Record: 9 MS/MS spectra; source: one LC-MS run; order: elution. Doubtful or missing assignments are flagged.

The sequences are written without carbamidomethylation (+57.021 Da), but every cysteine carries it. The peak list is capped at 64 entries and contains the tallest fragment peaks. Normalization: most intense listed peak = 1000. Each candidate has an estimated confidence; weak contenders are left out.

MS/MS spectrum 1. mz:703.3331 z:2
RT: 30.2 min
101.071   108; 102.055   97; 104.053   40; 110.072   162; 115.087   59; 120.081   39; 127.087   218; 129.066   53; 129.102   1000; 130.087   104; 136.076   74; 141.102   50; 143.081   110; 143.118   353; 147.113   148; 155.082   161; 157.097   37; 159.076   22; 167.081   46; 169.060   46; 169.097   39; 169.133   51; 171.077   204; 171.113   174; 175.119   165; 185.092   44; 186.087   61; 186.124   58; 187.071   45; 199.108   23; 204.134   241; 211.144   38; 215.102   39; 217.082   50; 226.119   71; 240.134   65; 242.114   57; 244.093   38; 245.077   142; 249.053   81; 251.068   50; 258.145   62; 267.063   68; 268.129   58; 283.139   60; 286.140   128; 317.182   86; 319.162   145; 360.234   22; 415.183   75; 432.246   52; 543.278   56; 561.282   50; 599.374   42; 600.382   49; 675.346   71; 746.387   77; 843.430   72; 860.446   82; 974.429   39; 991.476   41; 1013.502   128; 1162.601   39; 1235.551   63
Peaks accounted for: 147.113 = y1, 204.134 = y2, 319.162 = y3, 432.246 = y4, 561.282 = y5, 860.446 = y8, 1235.551 = y11, 171.113 = b2, 286.140 = b3, 415.183 = b4, 974.429 = b9, 129.102 = y1-H2O, 130.087 = y1-NH3, 186.124 = y2-H2O, 543.278 = y5-H2O, 843.430 = y8-NH3, 268.129 = b3-H2O, 143.118 = a2, 258.145 = a3, 102.055 = immonium E, 104.053 = immonium M
Putative IDs: {"AVDEMNGKELN[Deamidated]GK": "secure, 99%"}
Calculated mass: 1404.6555 Da | Bonds covered: 9 of 12

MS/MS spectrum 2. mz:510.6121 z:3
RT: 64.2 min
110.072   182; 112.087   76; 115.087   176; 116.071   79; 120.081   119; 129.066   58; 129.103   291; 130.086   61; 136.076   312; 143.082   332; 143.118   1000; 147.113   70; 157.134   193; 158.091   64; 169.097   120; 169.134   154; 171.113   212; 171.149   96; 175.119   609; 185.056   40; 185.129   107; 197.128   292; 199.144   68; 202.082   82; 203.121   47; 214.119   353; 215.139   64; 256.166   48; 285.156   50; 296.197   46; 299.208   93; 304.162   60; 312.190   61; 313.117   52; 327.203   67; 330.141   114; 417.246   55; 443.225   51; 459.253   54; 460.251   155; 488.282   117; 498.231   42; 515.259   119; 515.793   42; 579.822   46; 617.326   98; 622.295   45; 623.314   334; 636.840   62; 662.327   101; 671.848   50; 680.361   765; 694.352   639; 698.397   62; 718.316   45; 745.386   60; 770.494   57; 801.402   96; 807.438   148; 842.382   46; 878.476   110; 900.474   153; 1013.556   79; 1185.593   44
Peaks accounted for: 175.119 = y1, 304.162 = y2, 515.259 = y4, 662.327 = y5, 459.253 = y7²⁺, 515.793 = y8²⁺, 579.822 = y9²⁺, 636.840 = y10²⁺, 680.361 = y11²⁺, 171.113 = b2, 158.091 = y1-NH3, 498.231 = y4-NH3, 801.402 = y6-NH3, 900.474 = y7-NH3, 1013.556 = y8-NH3, 671.848 = y11-NH3²⁺, 143.118 = a2, 330.141 = internal-SNQ, 443.225 = internal-SNQI, 112.087 = immonium R-NH3, 120.081 = immonium F
Putative IDs: {"AVSNQIVRFPNER": "secure, 99%"}
Calculated mass: 1528.8110 Da | Bonds covered: 9 of 12 | Organism: Homo sapiens

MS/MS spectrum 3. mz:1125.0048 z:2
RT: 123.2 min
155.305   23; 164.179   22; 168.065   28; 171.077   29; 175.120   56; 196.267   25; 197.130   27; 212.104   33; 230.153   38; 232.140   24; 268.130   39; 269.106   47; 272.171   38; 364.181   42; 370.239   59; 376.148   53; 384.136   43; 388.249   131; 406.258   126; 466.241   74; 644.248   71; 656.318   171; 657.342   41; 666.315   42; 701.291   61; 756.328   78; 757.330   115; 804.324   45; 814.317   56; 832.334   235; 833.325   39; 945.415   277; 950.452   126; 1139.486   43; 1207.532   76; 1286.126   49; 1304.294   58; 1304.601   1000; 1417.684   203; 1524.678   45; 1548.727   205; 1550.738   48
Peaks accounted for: 175.120 = y1, 232.140 = y2, 466.241 = y4, 666.315 = y6, 950.452 = y8, 1207.532 = y11, 1304.601 = y12, 1417.684 = y13, 1548.727 = y14, 701.291 = b6, 832.334 = b7, 945.415 = b8, 171.077 = b2-H2O, 268.130 = b3-H2O, 814.317 = b7-H2O, 269.106 = internal-HM, 376.148 = internal-PYD, 384.136 = internal-DHM, 644.248 = internal-PYDHM, 757.330 = internal-PYDHML
Putative IDs: {"TSPYDHMLPGAEHFAEYAGR": "probable, 90%"}
Calculated mass: 2248.0008 Da | Bonds covered: 9 of 19 | Organism: Homo sapiens

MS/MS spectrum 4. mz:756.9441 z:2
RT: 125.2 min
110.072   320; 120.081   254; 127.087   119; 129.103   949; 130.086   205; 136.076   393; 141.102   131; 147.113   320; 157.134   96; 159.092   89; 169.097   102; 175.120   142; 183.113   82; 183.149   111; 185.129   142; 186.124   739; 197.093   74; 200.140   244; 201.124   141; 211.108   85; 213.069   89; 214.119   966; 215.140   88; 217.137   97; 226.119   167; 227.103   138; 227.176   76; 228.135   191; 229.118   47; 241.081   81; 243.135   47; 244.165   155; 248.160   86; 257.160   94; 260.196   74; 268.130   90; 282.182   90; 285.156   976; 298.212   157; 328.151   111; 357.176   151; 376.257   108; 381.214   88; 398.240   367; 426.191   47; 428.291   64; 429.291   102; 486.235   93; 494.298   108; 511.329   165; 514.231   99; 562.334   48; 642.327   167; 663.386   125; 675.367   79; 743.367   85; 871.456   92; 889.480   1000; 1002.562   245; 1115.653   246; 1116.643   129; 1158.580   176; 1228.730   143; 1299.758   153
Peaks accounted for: 147.113 = y1, 248.160 = y2, 376.257 = y3, 562.334 = y4, 663.386 = y5, 889.480 = y7, 1002.562 = y8, 1115.653 = y9, 1228.730 = y10, 1299.758 = y11, 214.119 = b2, 285.156 = b3, 398.240 = b4, 511.329 = b5, 129.103 = y1-H2O, 130.086 = y1-NH3, 197.093 = b2-NH3, 268.130 = b3-NH3, 381.214 = b4-NH3, 494.298 = b5-NH3, 186.124 = a2, 257.160 = a3, 157.134 = internal-AI-CO, 185.129 = internal-AI, 227.103 = internal-PE, 227.176 = internal-IL, 298.212 = internal-AIL, 328.151 = internal-PET, 514.231 = internal-PETW, 642.327 = internal-PETWK, 159.092 = immonium W
Putative IDs: {"NVAILIPETWKTK": "secure, 99%"}
Calculated mass: 1511.8712 Da | Bonds covered: 10 of 12 | Organism: Homo sapiens

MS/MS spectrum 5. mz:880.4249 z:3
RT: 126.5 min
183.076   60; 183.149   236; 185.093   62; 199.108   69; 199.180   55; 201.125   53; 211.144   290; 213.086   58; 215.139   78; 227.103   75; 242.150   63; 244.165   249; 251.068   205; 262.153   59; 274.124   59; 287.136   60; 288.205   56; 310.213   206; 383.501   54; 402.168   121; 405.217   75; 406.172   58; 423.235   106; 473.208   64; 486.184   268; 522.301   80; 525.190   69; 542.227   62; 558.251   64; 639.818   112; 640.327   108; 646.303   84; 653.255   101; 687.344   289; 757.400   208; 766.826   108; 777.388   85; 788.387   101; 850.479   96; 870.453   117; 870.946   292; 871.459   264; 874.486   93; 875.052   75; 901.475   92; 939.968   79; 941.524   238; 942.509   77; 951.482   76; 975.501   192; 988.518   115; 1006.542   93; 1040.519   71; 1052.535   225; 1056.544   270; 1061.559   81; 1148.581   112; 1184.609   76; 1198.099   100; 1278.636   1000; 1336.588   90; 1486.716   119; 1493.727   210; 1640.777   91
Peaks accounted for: 288.205 = y2, 522.301 = y4, 850.479 = y7, 1052.535 = y9, 1278.636 = y11, 639.818 = y11²⁺, 1493.727 = y13, 1640.777 = y14, 975.501 = y17²⁺, 183.076 = b2-H2O, 486.184 = b5-H2O, 287.136 = internal-TGQ, 310.213 = internal-PIV
Putative IDs: {"EASDTGQPIVFSQPESDEAKAYLR isolated at M+1": "favoured, 65%", "EASDTGQ[Deamidated]PIVFSQPESDEAKAYLR": "outside chance, 20%"}
Either deamidation, or the instrument picked a heavier isotope.
Organism: Homo sapiens

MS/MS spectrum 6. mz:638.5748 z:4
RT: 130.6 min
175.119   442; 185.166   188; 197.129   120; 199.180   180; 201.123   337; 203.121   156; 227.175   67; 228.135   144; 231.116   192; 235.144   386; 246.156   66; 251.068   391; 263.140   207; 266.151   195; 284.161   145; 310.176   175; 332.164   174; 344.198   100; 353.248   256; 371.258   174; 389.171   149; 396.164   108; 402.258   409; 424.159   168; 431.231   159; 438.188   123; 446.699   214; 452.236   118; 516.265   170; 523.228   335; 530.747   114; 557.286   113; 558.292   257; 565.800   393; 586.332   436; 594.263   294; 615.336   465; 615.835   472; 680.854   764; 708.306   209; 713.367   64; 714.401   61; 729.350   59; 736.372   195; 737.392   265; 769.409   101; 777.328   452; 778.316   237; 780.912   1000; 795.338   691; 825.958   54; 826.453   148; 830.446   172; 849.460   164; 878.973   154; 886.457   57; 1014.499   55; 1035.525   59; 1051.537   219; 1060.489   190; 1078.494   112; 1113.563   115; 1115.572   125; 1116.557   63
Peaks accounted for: 175.119 = y1, 402.258 = y3, 344.198 = y6²⁺, 452.236 = y8²⁺, 516.265 = y9²⁺, 565.800 = y10²⁺, 615.336 = y11²⁺, 680.854 = y12²⁺, 737.392 = y13²⁺, 780.912 = y14²⁺, 830.446 = y15²⁺, 878.973 = y16²⁺, 424.159 = b4, 523.228 = b5, 594.263 = b6, 708.306 = b7, 795.338 = b8, 446.699 = b9²⁺, 1078.494 = b11, 1014.499 = y9-NH3, 1113.563 = y10-NH3, 777.328 = b8-H2O, 778.316 = b8-NH3, 389.171 = b8-H2O²⁺, 438.188 = b9-NH3²⁺, 1060.489 = b11-H2O, 530.747 = b11-H2O²⁺, 396.164 = a4, 197.129 = internal-PV, 201.123 = internal-SI, 203.121 = internal-MV-CO, 228.135 = internal-VQ, 231.116 = internal-MV, 266.151 = internal-SPV-H2O, 284.161 = internal-SPV, 332.164 = internal-SIM, 431.231 = internal-VSIM, 615.835 = y11²⁺ 13C
Putative IDs: {"N[Deamidated]GNHVANSPVSIMVVQSEIGDARR": "probable, 85%", "NGN[Deamidated]HVANSPVSIMVVQSEIGDARR": "outside chance, 10%"}
Same sequence; the site is what is uncertain.
Calculated mass: 2550.2609 Da | Bonds covered: 16 of 23 | Organism: Homo sapiens

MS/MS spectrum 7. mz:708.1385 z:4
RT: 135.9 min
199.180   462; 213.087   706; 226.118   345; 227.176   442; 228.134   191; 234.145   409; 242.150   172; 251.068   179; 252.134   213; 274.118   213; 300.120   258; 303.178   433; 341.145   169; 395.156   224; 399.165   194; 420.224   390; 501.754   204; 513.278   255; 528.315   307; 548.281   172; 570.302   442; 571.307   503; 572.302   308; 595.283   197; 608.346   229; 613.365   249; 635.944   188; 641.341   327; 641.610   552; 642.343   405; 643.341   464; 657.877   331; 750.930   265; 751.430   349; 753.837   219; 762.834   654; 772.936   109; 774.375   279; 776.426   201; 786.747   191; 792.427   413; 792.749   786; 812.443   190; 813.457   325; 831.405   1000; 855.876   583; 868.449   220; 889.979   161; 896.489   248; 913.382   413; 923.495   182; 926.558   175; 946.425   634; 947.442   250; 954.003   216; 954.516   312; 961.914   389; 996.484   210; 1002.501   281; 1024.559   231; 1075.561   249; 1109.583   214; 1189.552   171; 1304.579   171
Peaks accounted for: 303.178 = y3, 608.346 = y11²⁺, 657.877 = y12²⁺, 750.930 = y14²⁺, 896.489 = y17²⁺, 954.003 = y18²⁺, 1075.561 = y20²⁺, 227.176 = b2, 776.426 = b7-H2O, 199.180 = a2, 751.430 = y14²⁺ 13C
Putative IDs: {"ILLNPQDKDGSFSVVITGLRKEDAGR isolated at M+1": "probable, 85%"}
Calculated mass: 2827.5192 Da | Bonds covered: 8 of 25 | Organism: Homo sapiens

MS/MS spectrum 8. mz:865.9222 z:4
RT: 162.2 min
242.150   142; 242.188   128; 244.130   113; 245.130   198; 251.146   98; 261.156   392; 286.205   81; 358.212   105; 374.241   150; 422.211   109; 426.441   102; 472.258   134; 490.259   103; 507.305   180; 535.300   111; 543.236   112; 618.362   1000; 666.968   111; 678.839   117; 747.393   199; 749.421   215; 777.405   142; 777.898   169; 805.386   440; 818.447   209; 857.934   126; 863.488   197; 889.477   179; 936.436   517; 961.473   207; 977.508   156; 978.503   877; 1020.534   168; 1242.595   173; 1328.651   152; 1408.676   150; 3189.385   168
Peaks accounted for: 261.156 = y2, 374.241 = y3, 618.362 = y5, 977.508 = y8, 1328.651 = y11, 777.405 = y13²⁺, 242.188 = b2, 507.305 = b4, 749.421 = b6, 863.488 = b7, 978.503 = b8, 244.130 = y2-NH3, 961.473 = b8-NH3, 245.130 = internal-PF, 358.212 = internal-PFI, 472.258 = internal-PFIN
Putative IDs: {"IKQHLENDPGSNEDTDIPKGYMDLMPFINK isolated at M+1": "probable, 85%"}
Calculated mass: 3458.6486 Da | Bonds covered: 11 of 29 | Organism: Homo sapiens

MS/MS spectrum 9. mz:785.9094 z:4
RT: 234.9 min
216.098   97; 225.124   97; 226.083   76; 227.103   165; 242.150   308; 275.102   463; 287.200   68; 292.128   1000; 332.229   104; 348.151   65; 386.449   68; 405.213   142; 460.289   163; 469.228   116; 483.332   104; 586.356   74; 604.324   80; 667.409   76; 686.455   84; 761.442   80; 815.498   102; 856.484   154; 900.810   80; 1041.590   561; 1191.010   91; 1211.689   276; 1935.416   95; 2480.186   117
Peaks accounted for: 332.229 = y3, 460.289 = y4, 686.455 = y6, 815.498 = y7, 1041.590 = y9, 1211.689 = y11, 292.128 = b2, 405.213 = b3, 275.102 = b2-NH3, 216.098 = internal-QS, 227.103 = internal-PE, 242.150 = internal-QL, 469.228 = internal-LPEE, 483.332 = internal-LIQK
Putative IDs: {"YQLQSQENFEAFMKAIGLPEELIQKGK isolated at M+1": "favoured, 65%", "YQLQSQEN[Deamidated]FEAFMKAIGLPEELIQKGK": "outside chance, 10%", "YQLQ[Deamidated]SQENFEAFMKAIGLPEELIQKGK": "outside chance, 10%", "YQLQSQ[Deamidated]ENFEAFMKAIGLPEELIQKGK": "outside chance, 5%"}
Organism: Homo sapiens

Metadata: Material from Homo sapiens was analysed. Biopsies homogenized in sodium deoxycholate buffer, filter-aided trypsin digestion, ethyl acetate phase inversion cleanup; nanoLC on 50 cm C18 column, 225 min gradient, Q Exactive Plus positive mode DDA top12; technical triplicates. Recorded for this sample: material: colon mucosa biopsy; clinical group: rheumatoid arthritis, gastrointestinal healthy; method: label-free LC-MS/MS, Q Exactive Plus, positive DDA. Digestion of the proteins employed trypsin. Dissociation method: HCD.